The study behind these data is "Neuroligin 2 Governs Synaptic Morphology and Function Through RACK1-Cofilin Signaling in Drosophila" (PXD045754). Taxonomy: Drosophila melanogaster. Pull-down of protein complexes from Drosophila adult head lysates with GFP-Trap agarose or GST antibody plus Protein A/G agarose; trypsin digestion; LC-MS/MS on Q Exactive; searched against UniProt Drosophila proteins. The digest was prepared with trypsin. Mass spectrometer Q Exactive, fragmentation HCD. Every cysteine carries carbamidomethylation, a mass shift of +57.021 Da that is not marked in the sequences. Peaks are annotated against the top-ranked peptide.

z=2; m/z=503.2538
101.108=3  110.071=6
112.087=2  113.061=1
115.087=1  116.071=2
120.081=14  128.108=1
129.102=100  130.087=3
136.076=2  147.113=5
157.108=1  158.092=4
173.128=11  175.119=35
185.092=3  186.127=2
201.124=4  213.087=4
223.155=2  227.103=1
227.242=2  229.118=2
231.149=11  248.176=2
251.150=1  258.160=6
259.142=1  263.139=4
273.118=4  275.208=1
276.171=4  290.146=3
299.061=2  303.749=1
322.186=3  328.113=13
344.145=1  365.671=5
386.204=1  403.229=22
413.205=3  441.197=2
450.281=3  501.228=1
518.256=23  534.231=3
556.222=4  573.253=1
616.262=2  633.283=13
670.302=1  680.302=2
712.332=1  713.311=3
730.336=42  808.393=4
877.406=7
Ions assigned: 101.108: a_1, 112.087: immonium R-17, 120.081: immonium F, 157.108: y_1-18, 158.092: y_1-17, 175.119: y_1, 185.092: int. PD-28, 201.124: int. DL-28, 213.087: int. PD, 229.118: int. DL, 248.176: a_2, 258.160: b_2-18, 259.142: b_2-17, 273.118: y_2-17, 276.171: b_2, 290.146: y_2, 328.113: int. PDD, 344.145: int. DDL, 365.671: y_6(2+), 386.204: y_3-17, 403.229: y_3, 441.197: int. PDDL, 501.228: y_4-17, 518.256: y_4, 556.222: int. PDDLD, 616.262: y_5-17, 633.283: y_5, 712.332: y_6-18, 713.311: y_6-17, 730.336: y_6, 877.406: y_7
Proposed peptide: KFPDDLDR
Match confidence: secure, 99%
PTMs: none | Elemental formula: C44H68N12O15 | Precursor error: +0.3 ppm | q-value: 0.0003 | Protein match: Glycogen phosphorylase (Glyp, Q9XTL9) | Location: 418-425 | Organism: Drosophila melanogaster